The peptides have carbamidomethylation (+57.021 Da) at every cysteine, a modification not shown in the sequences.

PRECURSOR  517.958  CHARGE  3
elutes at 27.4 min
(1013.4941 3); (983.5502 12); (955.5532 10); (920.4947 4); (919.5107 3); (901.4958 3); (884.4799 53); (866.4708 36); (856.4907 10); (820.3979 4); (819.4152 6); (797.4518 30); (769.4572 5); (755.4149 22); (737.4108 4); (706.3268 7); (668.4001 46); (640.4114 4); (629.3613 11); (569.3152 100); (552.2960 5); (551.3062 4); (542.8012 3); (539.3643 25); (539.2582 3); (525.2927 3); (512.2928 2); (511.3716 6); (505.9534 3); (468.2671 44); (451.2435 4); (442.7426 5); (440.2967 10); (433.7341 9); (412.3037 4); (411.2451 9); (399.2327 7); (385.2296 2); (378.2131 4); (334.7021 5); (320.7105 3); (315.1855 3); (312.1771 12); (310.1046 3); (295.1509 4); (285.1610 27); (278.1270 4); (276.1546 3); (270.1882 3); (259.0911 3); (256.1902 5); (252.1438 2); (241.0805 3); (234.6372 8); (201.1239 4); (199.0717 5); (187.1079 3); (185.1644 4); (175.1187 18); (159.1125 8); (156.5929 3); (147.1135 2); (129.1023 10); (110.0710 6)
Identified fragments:
110.07,imm. H
156.59,y2(2+)
159.11,int. SV-28
175.12,y1
187.11,int. SV
201.12,int. VT
234.64,y4(2+)
241.08,int. EE-18
259.09,int. EE
270.19,b2
276.15,y5-18(2+)
285.16,y5(2+)
295.15,y2-17
312.18,y2
378.21,y7(2+)
399.23,b7(2+)
411.25,y3
412.30,a4
433.73,b8-18(2+)
440.30,b4
442.74,b8(2+)
451.24,y4-17
468.27,y4
511.37,a5
539.36,b5
542.80,b10(2+)
551.31,y5-18
569.32,y5
640.41,a6
668.40,b6
737.41,y7-18
755.41,y7
769.46,a7
797.45,b7
856.49,a8
866.47,b8-18
884.48,b8
955.55,a9
983.55,b9
1013.49,y9
Possible identities:
  IRGIVEESVTGVHR [confident]
Modified residues: none
Theoretical neutral mass: 1550.8529 Da
Cleavages seen: 11 of 13
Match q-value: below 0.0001
Source protein: S-adenosylhomocysteine hydrolase-like protein 1 (AHCYL1, O43865)
Protein positions: 248-261
Neutral mass: 1550.852 Da
Order not shown by the fragments: I1-R2, G3-I4

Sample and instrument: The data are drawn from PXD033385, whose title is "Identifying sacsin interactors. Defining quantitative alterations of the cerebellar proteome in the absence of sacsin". The study's record names Homo sapiens and Mus musculus. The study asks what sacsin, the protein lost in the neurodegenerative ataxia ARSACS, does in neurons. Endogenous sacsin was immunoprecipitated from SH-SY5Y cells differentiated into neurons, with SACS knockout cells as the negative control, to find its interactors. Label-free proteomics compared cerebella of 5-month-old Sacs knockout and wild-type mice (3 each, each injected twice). Experimental condition: strain: C57BL/6; material: cerebellum; genotype: wild type; extract: whole tissue lysate (8 M urea); method: Orbitrap Exploris 480. The protease used was trypsin. Ions fragmented via HCD.